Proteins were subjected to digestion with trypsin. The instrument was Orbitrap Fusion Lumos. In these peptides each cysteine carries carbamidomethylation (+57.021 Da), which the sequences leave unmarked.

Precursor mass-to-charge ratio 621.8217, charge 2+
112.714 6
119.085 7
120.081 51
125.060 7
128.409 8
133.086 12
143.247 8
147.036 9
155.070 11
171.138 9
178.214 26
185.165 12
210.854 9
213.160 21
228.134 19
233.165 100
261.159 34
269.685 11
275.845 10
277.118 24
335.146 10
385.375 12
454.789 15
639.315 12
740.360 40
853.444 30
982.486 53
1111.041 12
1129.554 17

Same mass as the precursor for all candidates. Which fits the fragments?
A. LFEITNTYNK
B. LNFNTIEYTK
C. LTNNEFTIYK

Pick A, LFEITNTYNK.

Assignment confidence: near certain
Peak assignments: 233.17 a2; 982.49 b8; 120.08 F immonium; 740.36 y6; 261.16 b2; 853.44 y7; 277.12 FE internal; 1129.55 y9; 639.32 y5